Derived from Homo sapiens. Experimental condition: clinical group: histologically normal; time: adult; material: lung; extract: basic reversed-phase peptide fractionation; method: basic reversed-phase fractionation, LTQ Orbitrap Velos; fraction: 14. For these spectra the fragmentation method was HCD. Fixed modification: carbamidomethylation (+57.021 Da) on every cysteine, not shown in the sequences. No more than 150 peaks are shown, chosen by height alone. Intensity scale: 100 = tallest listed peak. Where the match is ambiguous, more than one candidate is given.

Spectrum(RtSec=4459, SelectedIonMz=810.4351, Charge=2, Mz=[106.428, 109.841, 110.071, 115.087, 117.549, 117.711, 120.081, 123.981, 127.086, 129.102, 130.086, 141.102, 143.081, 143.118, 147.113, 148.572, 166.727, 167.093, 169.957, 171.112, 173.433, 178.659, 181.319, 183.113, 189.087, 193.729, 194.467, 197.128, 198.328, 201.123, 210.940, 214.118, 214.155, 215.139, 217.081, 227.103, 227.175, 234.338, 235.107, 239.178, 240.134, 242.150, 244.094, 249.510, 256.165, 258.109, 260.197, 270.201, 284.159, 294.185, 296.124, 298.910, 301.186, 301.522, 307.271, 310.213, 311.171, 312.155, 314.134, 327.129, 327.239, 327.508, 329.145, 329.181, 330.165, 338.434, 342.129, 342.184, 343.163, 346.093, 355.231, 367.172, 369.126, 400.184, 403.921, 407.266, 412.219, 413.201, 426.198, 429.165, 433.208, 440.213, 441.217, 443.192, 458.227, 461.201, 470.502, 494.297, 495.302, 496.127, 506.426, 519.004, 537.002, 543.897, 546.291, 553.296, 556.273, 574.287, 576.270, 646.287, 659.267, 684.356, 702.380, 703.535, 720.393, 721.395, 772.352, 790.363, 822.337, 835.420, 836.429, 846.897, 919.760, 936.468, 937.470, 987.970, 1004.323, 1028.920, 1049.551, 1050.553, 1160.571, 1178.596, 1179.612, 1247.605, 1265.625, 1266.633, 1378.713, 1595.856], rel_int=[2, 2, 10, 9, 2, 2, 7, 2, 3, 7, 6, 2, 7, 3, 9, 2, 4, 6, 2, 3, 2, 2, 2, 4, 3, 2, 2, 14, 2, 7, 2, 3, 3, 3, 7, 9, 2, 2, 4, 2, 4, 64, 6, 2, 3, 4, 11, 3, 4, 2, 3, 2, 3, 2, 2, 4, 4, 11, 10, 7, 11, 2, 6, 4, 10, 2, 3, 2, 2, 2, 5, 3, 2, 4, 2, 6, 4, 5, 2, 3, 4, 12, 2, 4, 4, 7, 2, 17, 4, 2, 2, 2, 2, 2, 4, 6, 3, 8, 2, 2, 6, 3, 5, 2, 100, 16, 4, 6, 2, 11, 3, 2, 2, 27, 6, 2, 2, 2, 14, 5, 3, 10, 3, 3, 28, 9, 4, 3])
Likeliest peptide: AGLLSEITDPESFLK
Confidence in the match: 0.99
Modified residues: none
Molecular formula: C73H118N16O25
Intensity explained: 66%
Backbone bonds with an ion: 11 of 14
Protein: E3 ubiquitin-protein ligase UBR4 (UBR4, Q5T4S7)
Location: 5162-5176
Protein's organism: Homo sapiens
Annotated peaks:
720.393,y(6)
242.150,b(3)
1265.625,y(11)
936.468,y(8)
494.297,y(4)
721.395,y(6) iso1
1049.551,y(9)
197.128,internal IT-H2O
835.420,y(7)
260.197,y(2)
327.239,a(4)
312.155,internal LSE-H2O
1178.596,y(10)
314.134,internal TDP
330.165,internal LSE
1266.633,y(11) iso1
227.103,internal PE
147.113,y(1)
574.287,internal PESFL
129.102,y(1)-H2O
461.201,internal PESF
120.081,imm(F)
217.081,internal SE
201.123,internal LS
553.296,b(6)-H2O
937.470,y(8) iso1
407.266,y(3)
130.086,y(1)-NH3
702.380,y(6)-H2O
1050.553,y(9) iso1
355.231,b(4)
495.302,y(4) iso1
1378.713,y(12)
235.107,internal SF
183.113,internal LS-H2O
143.118,internal GL-CO
296.124,internal TDP-H2O
214.155,a(3)
171.112,internal GL
836.429,y(7) iso1
189.087,internal SE-CO
342.129,internal DPE
1247.605,y(11)-H2O
215.139,internal IT
227.175,internal LL